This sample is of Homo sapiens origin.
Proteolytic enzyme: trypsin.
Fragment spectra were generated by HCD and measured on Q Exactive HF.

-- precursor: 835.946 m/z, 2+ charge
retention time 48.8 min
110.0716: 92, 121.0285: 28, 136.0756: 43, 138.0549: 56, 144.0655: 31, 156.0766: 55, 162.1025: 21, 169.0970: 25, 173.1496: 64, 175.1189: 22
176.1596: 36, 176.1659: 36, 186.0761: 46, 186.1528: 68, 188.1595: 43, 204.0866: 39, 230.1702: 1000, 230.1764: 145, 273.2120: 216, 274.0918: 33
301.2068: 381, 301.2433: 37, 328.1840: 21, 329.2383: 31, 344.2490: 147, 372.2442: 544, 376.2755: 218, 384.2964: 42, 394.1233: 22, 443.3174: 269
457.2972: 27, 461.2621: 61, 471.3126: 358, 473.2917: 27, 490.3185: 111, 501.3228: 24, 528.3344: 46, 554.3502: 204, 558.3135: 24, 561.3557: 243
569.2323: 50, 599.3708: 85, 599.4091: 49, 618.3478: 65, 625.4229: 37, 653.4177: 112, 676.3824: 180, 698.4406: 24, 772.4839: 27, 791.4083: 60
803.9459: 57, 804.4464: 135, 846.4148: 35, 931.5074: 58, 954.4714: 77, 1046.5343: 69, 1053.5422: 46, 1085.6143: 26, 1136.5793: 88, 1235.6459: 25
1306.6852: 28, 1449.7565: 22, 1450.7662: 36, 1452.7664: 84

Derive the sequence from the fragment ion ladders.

The uncharged mass of the precursor at m/z 835.946 (2+) is 1669.877 Da.

Beginning at water plus a proton (19.018), read the y ions from the C-terminus:
y1 376.2755: +357.2577 = K(+229.16)
y2 490.3185: +114.0430 = N
y3 561.3557: +71.0372 = A
y4 676.3824: +115.0267 = D
y5 791.4083: +115.0259 = D
y6 954.4714: +163.0631 = Y
y7 1053.5422: +99.0708 = V
What is left from the last y ion to MH+: 617.34 = a gap of unknown composition

For the b series, read from the N-terminus and start from a proton (1.007):
b1 301.2068: +300.1995 = A with the terminal +229.16
b2 372.2442: +71.0374 = A
b3 471.3126: +99.0684 = V
b4 618.3478: +147.0352 = M(+15.99)

Match = (tmt)-AAVM(ox)VYDDANK(tmt), mass (calc.) = 1669.875 Da.

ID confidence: 0.99
Peaks accounted for: {"cleaved tag": 230.1702, "b2": 372.2442, "b1": 301.2068, "b3": 471.3126, "a3": 443.3174, "y3": 561.3557, "y1": 376.2755, "a1": 273.2120, "b4-64": 554.3502, "y4": 676.3824, "a2": 344.2490, "b5-64": 653.4177, "y2": 490.3185, "y8-64": 1136.5793, "y6": 954.4714, "b8-64": 1046.5343, "b4": 618.3478, "y5": 791.4083, "b7-64": 931.5074, "prec-64^2": 803.9459, "y7": 1053.5422, "imm Y": 136.0756, "y10-64": 1306.6852, "y2-17": 473.2917, "y9-64": 1235.6459, "internal-YDD": 394.1233}